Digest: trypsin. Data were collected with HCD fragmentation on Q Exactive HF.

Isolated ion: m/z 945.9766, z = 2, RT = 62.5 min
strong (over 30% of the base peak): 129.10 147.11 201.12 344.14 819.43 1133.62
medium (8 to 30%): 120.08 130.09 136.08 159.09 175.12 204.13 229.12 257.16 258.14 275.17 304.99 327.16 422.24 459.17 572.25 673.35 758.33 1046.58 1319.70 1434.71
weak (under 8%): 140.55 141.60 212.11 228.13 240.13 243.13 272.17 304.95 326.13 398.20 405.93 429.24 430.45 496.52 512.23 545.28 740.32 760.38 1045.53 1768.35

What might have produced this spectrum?
IDDIDWSVKPTQAFQK (confidence 99%)

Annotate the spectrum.
344.14	b3
819.43	y7
129.10	y1-H2O
147.11	y1
201.12	a2
1133.62	y10
572.25	b5
258.14	y2-NH3
422.24	y3
229.12	b2
1046.58	y9
159.09	imm. W
1319.70	y11
120.08	imm. F
459.17	internal-DDID
1434.71	y12
130.09	y1-NH3
257.16	y2-H2O
275.17	y2
327.16	internal-PTQ
758.33	b6
740.32	b6-H2O
398.20	internal-PTQA

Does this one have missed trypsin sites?
Missed cleavages: none.

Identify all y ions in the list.
y1, y2, y3, y7, y9, y10, y11 and y12.